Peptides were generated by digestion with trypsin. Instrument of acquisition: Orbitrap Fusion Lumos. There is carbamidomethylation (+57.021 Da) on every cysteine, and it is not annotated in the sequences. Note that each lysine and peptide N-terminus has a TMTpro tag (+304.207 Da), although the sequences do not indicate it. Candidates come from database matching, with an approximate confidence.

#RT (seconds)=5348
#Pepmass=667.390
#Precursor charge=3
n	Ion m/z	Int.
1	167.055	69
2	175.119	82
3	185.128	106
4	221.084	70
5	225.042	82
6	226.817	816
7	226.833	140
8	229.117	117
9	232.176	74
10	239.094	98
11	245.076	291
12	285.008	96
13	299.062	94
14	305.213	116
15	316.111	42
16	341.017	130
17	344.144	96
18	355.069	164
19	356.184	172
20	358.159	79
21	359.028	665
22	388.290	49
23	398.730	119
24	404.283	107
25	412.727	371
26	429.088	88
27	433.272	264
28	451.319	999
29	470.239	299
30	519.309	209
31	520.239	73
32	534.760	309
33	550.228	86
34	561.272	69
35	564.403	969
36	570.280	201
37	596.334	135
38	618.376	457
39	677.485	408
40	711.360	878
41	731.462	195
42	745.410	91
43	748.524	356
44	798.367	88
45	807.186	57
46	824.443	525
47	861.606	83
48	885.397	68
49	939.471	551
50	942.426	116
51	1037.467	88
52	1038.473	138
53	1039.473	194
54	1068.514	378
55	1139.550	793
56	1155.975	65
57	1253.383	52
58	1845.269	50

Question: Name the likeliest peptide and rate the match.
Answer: QYDIN[Deamidated]EAIALLK
Reliability: 0.99

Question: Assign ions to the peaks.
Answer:
AI internal 185.128
DI internal 229.117
N[Deamidated]E internal 245.076
cleaved tag 305.213
N[Deamidated]EA internal 316.111
DIN[Deamidated] internal 344.144
IN[Deamidated]E internal 358.159
b_1 433.272
y_1 451.319
y_2 564.403
b_2 596.334
y_3 677.485
b_3 711.360
y_4 748.524
b_4 824.443
y_5 861.606
b_5 939.471
b_6 1068.514
b_7 1139.550

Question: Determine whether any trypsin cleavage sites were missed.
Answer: No site was missed.

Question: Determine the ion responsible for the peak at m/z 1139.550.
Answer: The signal at m/z 1139.550 corresponds to b_7, namely the first 7 residues (QYDINEA), charge 1+.

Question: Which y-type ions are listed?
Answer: y1, y2, y3, y4 and y5.

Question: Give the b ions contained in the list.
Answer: b1, b2, b3, b4, b5, b6 and b7.